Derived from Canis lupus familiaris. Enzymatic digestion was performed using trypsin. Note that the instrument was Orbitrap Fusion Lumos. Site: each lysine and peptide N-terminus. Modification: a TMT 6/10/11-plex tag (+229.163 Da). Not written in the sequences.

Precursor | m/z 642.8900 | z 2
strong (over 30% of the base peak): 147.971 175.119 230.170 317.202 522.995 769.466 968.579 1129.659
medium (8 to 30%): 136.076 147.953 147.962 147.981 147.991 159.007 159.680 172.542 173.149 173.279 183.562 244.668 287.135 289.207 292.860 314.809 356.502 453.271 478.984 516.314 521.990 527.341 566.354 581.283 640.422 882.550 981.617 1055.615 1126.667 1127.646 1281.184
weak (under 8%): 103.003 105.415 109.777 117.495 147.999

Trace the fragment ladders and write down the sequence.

The 2+ precursor ion, m/z 642.8900, has neutral mass 1283.765 Da.

From a start of water plus a proton (19.018), the y ions read from the C-terminal end:
y1 175.119: +156.101 = R
y? 516.314: +341.195 = an unread stretch
y? 968.579: +452.265 = an unread stretch
Final y -> MH+: 316.19 = S with the terminal +229.16

b ions, from the N-terminus, starting at a proton (1.007):
b1 317.202: +316.195 = S with the terminal +229.16
b3 527.341: +210.139 = maybe L/I + P; order not shown
b4 640.422: +113.081 = L/I
b5 769.466: +129.044 = E
b6 882.550: +113.084 = L/I
b7 981.617: +99.067 = V
From the last b ion up to MH+ less water: 285.15 = maybe E + R, or V + W; order not shown

Joining the ladders at b 981.617 and y 175.119: 129.04 = E

From these steps alone: S{210.139}LELVER. Leu and Ile weigh the same, so both are written L.

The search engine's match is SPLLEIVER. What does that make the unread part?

210.139: PL, 210.137 by calculation
Peptide mass: 1283.765 Da (calculated).

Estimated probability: 0.99
Ion assignments:
y1 175.119
y4 516.314
y8 968.579
b1 317.202
b3 527.341
b4 640.422
b5 769.466
b6 882.550
b7 981.617
y2-17 287.135
a1 289.207
internal PLLE 453.271
internal PLLEI 566.354
tag ion 230.170